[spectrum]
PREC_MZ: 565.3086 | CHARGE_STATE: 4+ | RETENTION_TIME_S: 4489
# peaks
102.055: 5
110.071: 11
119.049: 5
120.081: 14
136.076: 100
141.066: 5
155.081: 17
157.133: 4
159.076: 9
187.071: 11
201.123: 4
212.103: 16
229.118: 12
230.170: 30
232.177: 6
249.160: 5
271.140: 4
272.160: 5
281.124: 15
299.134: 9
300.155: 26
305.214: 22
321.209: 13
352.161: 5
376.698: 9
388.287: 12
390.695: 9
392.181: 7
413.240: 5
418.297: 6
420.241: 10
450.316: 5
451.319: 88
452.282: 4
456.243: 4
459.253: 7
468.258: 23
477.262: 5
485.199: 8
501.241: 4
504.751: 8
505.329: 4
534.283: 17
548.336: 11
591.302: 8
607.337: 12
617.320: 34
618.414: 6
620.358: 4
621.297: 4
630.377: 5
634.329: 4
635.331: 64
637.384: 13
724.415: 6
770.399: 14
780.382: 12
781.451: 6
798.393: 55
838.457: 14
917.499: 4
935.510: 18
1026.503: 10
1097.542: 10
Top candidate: (+304.21)-DGGTYIDAILPGGSADK(+304.21) (prob. 99%)
Formula: C87[13C]14H162N20[15N]4O33
Monoisotopic mass: 2257.2087 Da
Matched intensity: 76%
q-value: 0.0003
Ions assigned: imm. Y 136.076 | y1 451.319 | b4 635.331 | b5 798.393 | b4-H2O 617.320 | internal-IDA 300.155 | y7(2+) 468.258 | cleaved tag 305.214 | y7 935.510 | b3 534.283 | internal-PG 155.081 | internal-PGG 212.103 | a5 770.399 | y6 838.457 | y3 637.384 | b5-H2O 780.382 | a4 607.337 | internal-ID 229.118 | internal-DA 187.071 | y2-H2O 548.336 | b7 1026.503 | b1 420.241 | b8 1097.542 | internal-GT 159.076 | internal-PGGS 299.134 | internal-PGGSAD 485.199 | b2-H2O 459.253 | internal-YID 392.181 | y4 724.415 | b2 477.262 | internal-IDAI 413.240 | internal-GT-H2O 141.066 | y7-H2O 917.499 | y3-NH3 620.358 | internal-ID-CO 201.123

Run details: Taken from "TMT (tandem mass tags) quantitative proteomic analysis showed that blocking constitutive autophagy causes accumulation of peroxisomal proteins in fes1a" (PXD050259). The material is from Arabidopsis thaliana. Experimental condition: material: seedlings; medium: MS solid medium. The protease used was trypsin. Note that the data were acquired on Q Exactive HF with HCD fragmentation.